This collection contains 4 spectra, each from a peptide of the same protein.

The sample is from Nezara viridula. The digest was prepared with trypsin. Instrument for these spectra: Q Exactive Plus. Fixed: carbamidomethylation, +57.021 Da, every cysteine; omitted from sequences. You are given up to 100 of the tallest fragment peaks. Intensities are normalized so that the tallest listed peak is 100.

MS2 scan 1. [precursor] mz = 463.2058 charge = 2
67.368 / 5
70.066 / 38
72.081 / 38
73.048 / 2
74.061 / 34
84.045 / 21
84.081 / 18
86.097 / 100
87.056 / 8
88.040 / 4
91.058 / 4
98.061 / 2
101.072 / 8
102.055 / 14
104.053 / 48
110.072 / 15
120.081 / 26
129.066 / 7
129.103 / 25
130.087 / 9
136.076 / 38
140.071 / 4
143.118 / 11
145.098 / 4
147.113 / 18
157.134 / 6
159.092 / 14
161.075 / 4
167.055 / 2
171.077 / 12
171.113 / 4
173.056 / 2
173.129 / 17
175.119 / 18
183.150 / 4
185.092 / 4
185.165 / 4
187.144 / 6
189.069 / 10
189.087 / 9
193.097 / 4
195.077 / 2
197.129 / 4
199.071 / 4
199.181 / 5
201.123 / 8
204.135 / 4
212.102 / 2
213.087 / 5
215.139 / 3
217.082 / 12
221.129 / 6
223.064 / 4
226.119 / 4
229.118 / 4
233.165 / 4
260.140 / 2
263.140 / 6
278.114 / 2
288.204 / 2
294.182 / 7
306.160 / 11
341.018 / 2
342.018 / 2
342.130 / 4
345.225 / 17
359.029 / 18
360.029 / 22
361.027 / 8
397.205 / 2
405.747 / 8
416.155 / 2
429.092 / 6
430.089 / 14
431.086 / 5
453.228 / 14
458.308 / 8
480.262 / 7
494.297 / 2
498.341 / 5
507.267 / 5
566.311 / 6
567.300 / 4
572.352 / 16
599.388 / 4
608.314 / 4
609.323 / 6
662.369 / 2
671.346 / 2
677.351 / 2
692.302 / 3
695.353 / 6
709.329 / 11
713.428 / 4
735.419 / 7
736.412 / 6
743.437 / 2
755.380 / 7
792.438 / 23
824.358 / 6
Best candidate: TDNDWFK
How sure: 0.98
Peak annotations: y1 = 147.113; y2 = 294.182; y3 = 480.262; y5 = 709.329; y6 = 824.358; b2 = 217.082; y1-H2O = 129.103; y1-NH3 = 130.087; y5-NH3 = 692.302; b2-H2O = 199.071; a1 = 74.061; a2 = 189.087; Imm-K-NH3 = 84.081; Imm-N = 87.056; Imm-D = 88.040; Imm-F = 120.081; Imm-W = 159.092

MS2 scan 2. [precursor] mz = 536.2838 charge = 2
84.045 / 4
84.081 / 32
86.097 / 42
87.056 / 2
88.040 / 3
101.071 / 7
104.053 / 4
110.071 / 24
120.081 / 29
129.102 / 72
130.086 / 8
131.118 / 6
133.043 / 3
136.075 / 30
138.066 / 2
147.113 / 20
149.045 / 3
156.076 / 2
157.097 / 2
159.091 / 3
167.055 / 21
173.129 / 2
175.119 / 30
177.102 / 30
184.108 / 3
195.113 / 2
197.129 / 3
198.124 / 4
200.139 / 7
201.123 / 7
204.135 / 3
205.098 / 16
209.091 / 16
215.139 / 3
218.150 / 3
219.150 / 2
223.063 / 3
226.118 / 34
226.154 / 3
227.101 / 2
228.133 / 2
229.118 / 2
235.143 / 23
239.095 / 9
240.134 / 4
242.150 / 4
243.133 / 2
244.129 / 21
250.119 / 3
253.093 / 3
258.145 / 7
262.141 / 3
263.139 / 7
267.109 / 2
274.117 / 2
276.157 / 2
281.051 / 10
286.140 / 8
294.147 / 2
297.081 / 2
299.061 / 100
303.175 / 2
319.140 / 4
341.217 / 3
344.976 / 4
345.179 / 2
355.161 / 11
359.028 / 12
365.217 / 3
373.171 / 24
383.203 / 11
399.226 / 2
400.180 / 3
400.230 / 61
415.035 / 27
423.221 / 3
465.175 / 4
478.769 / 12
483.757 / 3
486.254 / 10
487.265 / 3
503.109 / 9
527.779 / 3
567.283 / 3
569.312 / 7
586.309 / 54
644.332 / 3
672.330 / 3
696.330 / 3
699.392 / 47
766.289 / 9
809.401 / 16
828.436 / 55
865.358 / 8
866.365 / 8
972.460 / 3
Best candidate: DKELWPQR
How sure: 0.99
Peak annotations: y1 = 175.119; y2 = 303.175; y3 = 400.230; y4 = 586.309; y5 = 699.392; y6 = 828.436; y7(2+) = 478.769; b2 = 244.129; b3 = 373.171; b4 = 486.254; b5 = 672.330; y3-NH3 = 383.203; b2-H2O = 226.118; b2-NH3 = 227.101; b3-H2O = 355.161; a1 = 88.040; a3 = 345.179; Imm-E-H2O = 84.045; Imm-K-NH3 = 84.081; Imm-L/I = 86.097; Imm-Q = 101.071; Imm-W = 159.091

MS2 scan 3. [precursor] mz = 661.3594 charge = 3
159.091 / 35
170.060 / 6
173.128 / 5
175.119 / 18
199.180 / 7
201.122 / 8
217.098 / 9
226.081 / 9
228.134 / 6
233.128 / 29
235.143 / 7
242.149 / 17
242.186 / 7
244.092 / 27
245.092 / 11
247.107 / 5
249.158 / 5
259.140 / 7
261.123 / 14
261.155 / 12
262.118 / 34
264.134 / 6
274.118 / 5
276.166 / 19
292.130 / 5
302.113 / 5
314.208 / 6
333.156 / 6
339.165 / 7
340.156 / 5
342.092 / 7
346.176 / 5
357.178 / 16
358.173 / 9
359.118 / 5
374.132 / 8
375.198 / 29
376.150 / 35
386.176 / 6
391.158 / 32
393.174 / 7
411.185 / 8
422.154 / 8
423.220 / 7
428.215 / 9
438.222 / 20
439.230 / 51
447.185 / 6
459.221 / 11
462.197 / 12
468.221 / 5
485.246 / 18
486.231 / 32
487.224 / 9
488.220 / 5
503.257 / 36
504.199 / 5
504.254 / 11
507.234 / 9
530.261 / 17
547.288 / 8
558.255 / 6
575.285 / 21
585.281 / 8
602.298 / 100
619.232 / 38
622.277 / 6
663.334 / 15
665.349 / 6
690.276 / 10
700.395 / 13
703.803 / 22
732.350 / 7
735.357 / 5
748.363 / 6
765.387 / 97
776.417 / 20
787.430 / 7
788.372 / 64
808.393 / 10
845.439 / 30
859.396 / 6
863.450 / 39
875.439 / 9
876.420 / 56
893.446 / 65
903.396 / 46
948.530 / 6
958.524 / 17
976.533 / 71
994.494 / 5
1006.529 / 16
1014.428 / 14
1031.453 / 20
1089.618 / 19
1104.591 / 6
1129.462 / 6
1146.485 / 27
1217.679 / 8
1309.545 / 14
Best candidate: LKEEYISLIQYVQNNK
How sure: 0.99
Peak annotations: y2 = 261.155; y3 = 375.198; y4 = 503.257; y6 = 765.387; y7 = 893.446; y8 = 1006.529; b2 = 242.186; b5 = 663.334; b6 = 776.417; b7 = 863.450; b8 = 976.533; b9 = 1089.618; b10 = 1217.679; y3-NH3 = 358.173; y4-H2O = 485.246; y4-NH3 = 486.231; y6-NH3 = 748.363; y7-NH3 = 876.420; b7-H2O = 845.439; b7-H2O(2+) = 423.220; b8-H2O = 958.524; ISL internal = 314.208; EEY internal = 422.154
Probably mixed in: FNELAPYDQDWYYTR, charge 3, m/z 660.96; its peaks: y1 = 175.119; b2 = 262.118; y2 = 276.166; b3 = 391.158; y3 = 439.230; b5 = 575.285; y5 = 788.372; y6 = 903.396; y7 = 1031.453; y8 = 1146.485; y9 = 1309.545

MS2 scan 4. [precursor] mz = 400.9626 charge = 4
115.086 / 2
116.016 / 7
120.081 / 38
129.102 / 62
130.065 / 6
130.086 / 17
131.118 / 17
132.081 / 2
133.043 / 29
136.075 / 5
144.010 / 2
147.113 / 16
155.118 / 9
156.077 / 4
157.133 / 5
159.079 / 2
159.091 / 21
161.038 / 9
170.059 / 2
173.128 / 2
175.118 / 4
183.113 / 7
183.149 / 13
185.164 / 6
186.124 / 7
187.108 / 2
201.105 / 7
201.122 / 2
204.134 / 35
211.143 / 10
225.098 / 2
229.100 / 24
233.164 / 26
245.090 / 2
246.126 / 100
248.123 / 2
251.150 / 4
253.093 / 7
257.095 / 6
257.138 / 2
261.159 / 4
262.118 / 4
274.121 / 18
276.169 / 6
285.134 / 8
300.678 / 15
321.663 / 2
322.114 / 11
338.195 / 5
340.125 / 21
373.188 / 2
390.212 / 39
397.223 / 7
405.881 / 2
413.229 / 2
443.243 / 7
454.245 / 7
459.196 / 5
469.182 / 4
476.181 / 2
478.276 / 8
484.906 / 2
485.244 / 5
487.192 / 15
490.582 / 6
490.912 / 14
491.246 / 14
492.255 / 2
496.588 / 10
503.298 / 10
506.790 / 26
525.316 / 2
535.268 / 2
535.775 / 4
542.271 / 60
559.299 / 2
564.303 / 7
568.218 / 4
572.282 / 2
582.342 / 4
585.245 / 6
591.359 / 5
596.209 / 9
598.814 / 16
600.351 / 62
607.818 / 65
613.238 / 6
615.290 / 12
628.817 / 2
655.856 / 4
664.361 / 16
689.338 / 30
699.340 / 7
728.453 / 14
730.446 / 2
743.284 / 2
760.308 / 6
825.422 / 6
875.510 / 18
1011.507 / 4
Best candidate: ICLSDHFKPLWGK
How sure: 0.99
Peak annotations: y1 = 147.113; y2 = 204.134; y3 = 390.212; y4 = 503.298; y5 = 600.351; y5(2+) = 300.678; y7 = 875.510; y8(2+) = 506.790; y8(3+) = 338.195; y9(2+) = 564.303; y10(2+) = 607.818; y11(2+) = 664.361; y11(3+) = 443.243; y12(3+) = 496.588; b2 = 274.121; y1-H2O = 129.102; y1-NH3 = 130.086; y2-H2O = 186.124; y2-NH3 = 187.108; y3-NH3 = 373.188; y10-H2O(2+) = 598.814; a2 = 246.126; LS-CO internal = 173.128; LS-H2O internal = 183.113; PL-CO internal = 183.149; LS internal = 201.122; PL internal = 211.143; DH-CO internal = 225.098; DH internal = 253.093; HF-CO internal = 257.138; FK internal = 276.169; HF internal = 285.134; SDH-H2O internal = 322.114; SDH internal = 340.125; PLW internal = 397.223; HFK internal = 413.229; PLWG internal = 454.245; CLSD internal = 476.181; SDHF internal = 487.192; KPLW internal = 525.316; Imm-F = 120.081; Imm-C(cam) = 133.043; Imm-W = 159.091

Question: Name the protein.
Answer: Ubiquitin-fold modifier-conjugating enzyme 1 (NEZAVI_LOCUS548, A0A9P0GV68).

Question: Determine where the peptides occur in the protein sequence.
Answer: DKELWPQR (23-30), LKEEYISLIQYVQNNK (31-46), TDNDWFK (48-54), ICLSDHFKPLWGK (114-126).

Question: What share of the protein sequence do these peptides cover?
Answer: Out of 166 residues, 44; that is 27%.